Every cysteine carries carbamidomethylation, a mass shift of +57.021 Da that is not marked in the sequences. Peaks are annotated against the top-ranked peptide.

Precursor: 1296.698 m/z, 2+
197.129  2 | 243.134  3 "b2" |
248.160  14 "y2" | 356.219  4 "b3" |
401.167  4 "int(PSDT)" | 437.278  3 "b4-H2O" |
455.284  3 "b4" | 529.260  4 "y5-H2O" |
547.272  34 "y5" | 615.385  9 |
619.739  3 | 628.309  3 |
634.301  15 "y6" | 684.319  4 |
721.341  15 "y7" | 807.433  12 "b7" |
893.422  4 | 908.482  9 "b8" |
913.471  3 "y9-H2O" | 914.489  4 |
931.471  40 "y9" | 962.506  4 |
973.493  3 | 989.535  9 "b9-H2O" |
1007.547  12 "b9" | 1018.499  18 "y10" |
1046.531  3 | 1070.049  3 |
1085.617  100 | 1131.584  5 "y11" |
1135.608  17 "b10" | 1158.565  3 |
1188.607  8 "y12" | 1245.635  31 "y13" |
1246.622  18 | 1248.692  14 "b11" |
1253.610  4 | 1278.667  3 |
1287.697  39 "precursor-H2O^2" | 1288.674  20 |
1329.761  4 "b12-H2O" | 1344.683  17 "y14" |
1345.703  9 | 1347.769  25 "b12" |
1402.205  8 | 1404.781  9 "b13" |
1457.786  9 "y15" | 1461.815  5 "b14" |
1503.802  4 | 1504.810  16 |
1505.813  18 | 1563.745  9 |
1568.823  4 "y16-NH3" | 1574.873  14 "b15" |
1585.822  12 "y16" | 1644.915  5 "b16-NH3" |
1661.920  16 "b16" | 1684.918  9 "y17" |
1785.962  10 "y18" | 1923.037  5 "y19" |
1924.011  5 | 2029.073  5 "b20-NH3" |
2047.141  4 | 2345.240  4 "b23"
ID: ELLVSQHTVQLVGGLSPLSSPSDTK
Confidence: secure
Modifications: none | Molecular formula: C113H190N30O39 | Calculated mass: 2591.3806 Da | Matched intensity: 64% | Cleavages seen: 18 of 24 | Protein: Apoptotic chromatin condensation inducer in the nucleus (ACIN1, Q9UKV3) | Protein positions: 463-487 | Order not shown by the fragments: E1-L2, S5-Q6, P17-L18, P21-D23, T24-K25

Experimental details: Organism of origin: Homo sapiens. Recorded for this sample: material: cell lysate tryptic digest; method: 1D RP UHPLC-MS/MS, 480 min gradient. Cleavage enzyme: trypsin. The data were collected using HCD fragmentation.